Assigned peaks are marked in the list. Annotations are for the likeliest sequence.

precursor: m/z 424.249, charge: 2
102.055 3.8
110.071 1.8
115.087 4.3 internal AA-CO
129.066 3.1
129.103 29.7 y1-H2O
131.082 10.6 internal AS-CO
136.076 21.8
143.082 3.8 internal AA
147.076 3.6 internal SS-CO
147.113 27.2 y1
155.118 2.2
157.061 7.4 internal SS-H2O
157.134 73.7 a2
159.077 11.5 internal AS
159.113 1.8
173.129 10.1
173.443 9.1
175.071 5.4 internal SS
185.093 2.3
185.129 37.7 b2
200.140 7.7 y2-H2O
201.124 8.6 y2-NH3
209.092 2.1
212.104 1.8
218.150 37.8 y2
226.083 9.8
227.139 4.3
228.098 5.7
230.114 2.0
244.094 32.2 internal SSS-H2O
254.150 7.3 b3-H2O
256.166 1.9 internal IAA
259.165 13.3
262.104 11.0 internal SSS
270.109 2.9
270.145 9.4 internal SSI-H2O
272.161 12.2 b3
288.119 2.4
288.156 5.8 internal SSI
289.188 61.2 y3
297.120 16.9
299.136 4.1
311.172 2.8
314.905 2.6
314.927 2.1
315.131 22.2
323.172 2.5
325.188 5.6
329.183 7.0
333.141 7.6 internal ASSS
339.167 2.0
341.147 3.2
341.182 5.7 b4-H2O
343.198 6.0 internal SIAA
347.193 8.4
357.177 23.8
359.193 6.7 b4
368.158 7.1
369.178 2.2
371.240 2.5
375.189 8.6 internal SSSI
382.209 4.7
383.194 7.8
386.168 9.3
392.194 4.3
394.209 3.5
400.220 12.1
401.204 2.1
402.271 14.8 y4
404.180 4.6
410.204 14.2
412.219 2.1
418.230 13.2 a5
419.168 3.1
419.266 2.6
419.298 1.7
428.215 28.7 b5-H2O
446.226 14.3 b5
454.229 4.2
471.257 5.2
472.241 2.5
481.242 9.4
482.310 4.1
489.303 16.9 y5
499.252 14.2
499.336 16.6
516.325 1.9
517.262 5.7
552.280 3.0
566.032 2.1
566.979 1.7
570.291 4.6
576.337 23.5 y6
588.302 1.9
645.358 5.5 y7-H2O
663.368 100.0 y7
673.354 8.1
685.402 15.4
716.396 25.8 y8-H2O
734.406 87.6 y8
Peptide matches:
1. IASSSIAAK, 0.99
Modified residues: none | Theoretical neutral mass: 846.4811 Da | Matched intensity: 67% | Taxon: Homo sapiens | Residues the ladder does not order: none

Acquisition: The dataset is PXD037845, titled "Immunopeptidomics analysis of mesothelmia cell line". Organism: Homo sapiens. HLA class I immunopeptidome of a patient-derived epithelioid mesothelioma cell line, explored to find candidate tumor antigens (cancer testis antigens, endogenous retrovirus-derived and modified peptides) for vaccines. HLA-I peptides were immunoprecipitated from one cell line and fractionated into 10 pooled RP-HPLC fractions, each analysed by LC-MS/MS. Digestion enzyme: none used. Which instrument? Orbitrap Fusion.